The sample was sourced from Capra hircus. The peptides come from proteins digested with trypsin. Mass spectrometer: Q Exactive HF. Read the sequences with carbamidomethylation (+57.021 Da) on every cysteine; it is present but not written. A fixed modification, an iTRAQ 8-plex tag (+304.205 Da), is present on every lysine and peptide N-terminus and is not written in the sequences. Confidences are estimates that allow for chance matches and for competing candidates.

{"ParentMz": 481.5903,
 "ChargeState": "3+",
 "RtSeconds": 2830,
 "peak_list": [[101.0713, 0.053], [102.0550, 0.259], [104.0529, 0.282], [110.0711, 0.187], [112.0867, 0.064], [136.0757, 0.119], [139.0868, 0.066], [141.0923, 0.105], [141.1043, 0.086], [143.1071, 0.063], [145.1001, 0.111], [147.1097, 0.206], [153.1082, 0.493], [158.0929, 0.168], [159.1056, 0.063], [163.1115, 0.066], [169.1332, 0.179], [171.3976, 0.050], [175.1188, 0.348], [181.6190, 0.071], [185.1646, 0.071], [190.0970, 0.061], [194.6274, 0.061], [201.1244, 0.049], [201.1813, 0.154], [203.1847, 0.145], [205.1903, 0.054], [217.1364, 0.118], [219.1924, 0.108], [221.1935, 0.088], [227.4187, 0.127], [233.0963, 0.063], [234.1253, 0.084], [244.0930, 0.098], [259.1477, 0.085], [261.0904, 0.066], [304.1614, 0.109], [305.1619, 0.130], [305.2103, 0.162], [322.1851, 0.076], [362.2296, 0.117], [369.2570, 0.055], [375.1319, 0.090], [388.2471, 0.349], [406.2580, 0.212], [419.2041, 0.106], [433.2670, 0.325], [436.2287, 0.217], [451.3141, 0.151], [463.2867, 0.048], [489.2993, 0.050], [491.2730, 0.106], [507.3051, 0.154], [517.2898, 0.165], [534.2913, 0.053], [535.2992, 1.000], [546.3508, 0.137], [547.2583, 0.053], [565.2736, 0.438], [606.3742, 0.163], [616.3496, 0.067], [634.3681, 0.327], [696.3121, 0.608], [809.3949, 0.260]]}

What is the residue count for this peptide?
Number of residues: 9.

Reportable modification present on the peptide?
Modifications to report: none.

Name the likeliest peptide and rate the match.
- TEVLMENFR (prob. 0.99)

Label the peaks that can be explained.
mz,ion
102.0550,imm(E)
104.0529,imm(M)
112.0867,imm(R-NH3)
158.0929,y1-NH3
175.1188,y1
233.0963,internal ME-CO
244.0930,internal EN
261.0904,internal ME
305.1619,y2-NH3
305.2103,whole tag
322.1851,y2
375.1319,internal MEN
406.2580,b1
419.2041,y3-NH3
436.2287,y3
507.3051,a2
517.2898,b2-H2O
535.2992,b2
547.2583,y4-H2O
565.2736,y4
606.3742,a3
634.3681,b3
696.3121,y5
809.3949,y6

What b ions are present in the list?
b1, b2 and b3.

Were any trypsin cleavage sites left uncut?
Count: 0.